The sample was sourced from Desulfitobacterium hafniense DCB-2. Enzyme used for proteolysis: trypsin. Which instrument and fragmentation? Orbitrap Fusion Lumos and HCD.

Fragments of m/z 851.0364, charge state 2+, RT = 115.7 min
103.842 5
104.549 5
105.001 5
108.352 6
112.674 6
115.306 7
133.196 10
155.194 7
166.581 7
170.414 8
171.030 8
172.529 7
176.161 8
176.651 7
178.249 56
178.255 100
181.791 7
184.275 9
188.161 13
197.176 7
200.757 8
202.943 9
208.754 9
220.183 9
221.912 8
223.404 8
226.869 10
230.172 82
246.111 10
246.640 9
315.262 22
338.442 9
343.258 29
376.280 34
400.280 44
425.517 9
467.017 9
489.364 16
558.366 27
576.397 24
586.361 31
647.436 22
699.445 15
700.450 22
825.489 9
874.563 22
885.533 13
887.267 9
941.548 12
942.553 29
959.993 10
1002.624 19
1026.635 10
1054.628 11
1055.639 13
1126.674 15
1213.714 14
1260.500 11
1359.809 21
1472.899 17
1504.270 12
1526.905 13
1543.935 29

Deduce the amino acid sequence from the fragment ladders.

Since the precursor at m/z 851.0364 has charge 2+, its neutral mass is 1700.058 Da.

y ladder from the C-terminus, baseline water + proton = 19.018:
y1 376.280: +357.262 = K(+229.16)
y2 489.364: +113.084 = L/I
y3 576.397: +87.033 = S
y4 647.436: +71.039 = A
y ion 874.563: +227.127 = maybe A + R, or L/I + N, or Q + V; order not shown
y ion 1002.624: +128.061 = Q
Delta mass, final y ion to intact peptide (MH+): 698.44 = an open gap

Stepping through the b ions from the N-terminus, beginning from a proton (1.007):
b1 343.258: +342.251 = L/I with the terminal +229.16
b2 400.280: +57.022 = G
b3 586.361: +186.081 = W
b4 699.445: +113.084 = L/I
b ion 941.548: +242.103 = maybe N + Q; order not shown
b ion 1054.628: +113.080 = L/I

b 941.548 plus y 874.563 differs from the neutral mass plus two protons by 114.04 = maybe N, or G + G

These singly charged ions give only part of the sequence: [TMT6plex]-LGWLQ[gap 114.04]LASLK[TMT6plex]. Each L may be isoleucine.

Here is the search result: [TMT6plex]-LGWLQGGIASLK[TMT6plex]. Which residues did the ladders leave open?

114.04: GG, 114.043 by calculation
The whole peptide comes to 1700.039 Da, against 1700.058 measured.

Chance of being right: 0.99
Labelled peaks:
376.280  y1
489.364  y2
576.397  y3
647.436  y4
874.563  y7
1002.624  y8
343.258  b1
400.280  b2
586.361  b3
699.445  b4
941.548  b7
1054.628  b8
315.262  a1
558.366  a3
1026.635  a8
230.172  cleaved tag
1055.639  b8 M+1